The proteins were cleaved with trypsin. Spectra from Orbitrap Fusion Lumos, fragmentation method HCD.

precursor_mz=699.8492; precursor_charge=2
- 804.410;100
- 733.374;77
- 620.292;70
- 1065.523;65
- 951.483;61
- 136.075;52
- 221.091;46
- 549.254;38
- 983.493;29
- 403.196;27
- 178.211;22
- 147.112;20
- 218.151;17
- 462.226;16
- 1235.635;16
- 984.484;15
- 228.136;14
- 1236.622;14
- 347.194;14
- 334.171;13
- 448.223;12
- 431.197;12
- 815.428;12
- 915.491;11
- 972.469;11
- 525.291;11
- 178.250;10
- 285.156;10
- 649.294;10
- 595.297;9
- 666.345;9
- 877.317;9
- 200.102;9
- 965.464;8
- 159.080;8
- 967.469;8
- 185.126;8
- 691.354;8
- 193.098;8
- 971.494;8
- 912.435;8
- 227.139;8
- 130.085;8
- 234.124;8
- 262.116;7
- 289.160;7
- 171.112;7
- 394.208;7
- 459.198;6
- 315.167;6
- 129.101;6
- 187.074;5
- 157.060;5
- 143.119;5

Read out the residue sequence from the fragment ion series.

Given a precursor m/z of 699.8492 and a charge of 2+, the neutral mass equals 1397.684 Da.

y series, read from the C-terminus, beginning at water plus a proton (19.018):
y1 147.112: +128.094 = K
y2 218.151: +71.039 = A
y3 347.194: +129.043 = E
y4 462.226: +115.032 = D
y5 549.254: +87.028 = S
y6 620.292: +71.038 = A
y7 733.374: +113.082 = L/I
y8 804.410: +71.036 = A
y9 951.483: +147.073 = F
y10 1065.523: +114.040 = N
y12 1235.635: +170.112 = possibly A + V, or G + L/I (order not shown)
Gap from the last y ion to MH+: 163.06 = Y

Series: b; read from: N-terminus; start: a proton (1.007):
b2 221.091: +220.084 = possibly G + Y (order not shown)
b3 334.171: +113.080 = L/I
b4 448.223: +114.052 = N
b5 595.297: +147.074 = F

From b 221.091, y 1235.635 and the neutral mass: 57.03 = G

Result: YGLNFALASDEAK, 1397.683 Da (calculated). The masses do not tell L from I, so that choice is not read from the ladders.

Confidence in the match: 99%
Peak identities: 129.101 y1-H2O, 130.085 y1-NH3, 136.075 imm. Y, 143.119 internal GL-CO, 147.112 y1, 171.112 internal GL, 193.098 a2, 218.151 y2, 221.091 b2, 228.136 internal LN, 285.156 internal GLN, 334.171 b3, 347.194 y3, 431.197 b4-NH3, 448.223 b4, 462.226 y4, 549.254 y5, 595.297 b5, 620.292 y6, 649.294 b6-NH3, 733.374 y7, 804.410 y8, 951.483 y9, 1065.523 y10, 1235.635 y12